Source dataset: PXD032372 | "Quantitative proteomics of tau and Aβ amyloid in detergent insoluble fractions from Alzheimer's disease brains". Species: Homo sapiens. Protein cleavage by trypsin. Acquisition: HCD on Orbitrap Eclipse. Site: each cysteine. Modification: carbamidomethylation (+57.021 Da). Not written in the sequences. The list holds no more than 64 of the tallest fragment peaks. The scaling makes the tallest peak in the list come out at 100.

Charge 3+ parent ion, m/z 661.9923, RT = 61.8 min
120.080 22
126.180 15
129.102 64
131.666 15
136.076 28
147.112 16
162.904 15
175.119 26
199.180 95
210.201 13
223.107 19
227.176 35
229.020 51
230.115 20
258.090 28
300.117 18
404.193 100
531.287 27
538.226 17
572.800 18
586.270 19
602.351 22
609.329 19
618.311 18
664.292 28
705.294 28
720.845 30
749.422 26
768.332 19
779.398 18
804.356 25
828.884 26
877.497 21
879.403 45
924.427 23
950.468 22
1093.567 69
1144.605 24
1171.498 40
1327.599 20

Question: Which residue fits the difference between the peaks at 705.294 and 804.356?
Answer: Gap of 99.062 observed, consistent with residue mass 99.068 for valine (V).

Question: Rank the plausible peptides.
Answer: LLTSELGVTEHVEGDPCK
Posterior probability: 99%
Competing matches: nothing close

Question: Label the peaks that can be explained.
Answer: 147.112: y1, 404.193: y3, 705.294: y6, 804.356: y7, 1171.498: y10, 1327.599: y12, 664.292: y12^2+, 720.845: y13^2+, 828.884: y15^2+, 879.403: y16^2+, 227.176: b2, 129.102: y1-H2O, 199.180: a2, 258.090: int. PC

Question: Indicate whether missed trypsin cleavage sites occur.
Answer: None present.